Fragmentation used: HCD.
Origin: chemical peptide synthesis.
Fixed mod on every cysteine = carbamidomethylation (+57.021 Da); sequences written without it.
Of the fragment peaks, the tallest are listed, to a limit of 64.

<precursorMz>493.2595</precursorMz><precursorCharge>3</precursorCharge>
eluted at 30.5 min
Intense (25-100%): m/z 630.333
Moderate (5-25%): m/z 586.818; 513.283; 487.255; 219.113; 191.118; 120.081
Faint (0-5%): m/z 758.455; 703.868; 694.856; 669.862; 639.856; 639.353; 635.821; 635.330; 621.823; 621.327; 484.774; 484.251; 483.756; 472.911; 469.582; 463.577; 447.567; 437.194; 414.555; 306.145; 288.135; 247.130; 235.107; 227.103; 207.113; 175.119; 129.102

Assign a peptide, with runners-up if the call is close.
  AFSFGSALTRHQR (confidence 99%)

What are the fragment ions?
175.119 y1, 484.774 y8++, 513.283 y9++, 586.818 y10++, 630.333 y11++, 703.868 y12++, 469.582 y12+++, 219.113 b2, 306.145 b3, 621.327 y11-H2O++, 621.823 y11-NH3++, 694.856 y12-H2O++, 288.135 b3-H2O, 191.118 a2, 487.255 precursor-H2O+++, 207.113 int(FS-CO), 235.107 int(FS), 120.081 imm. F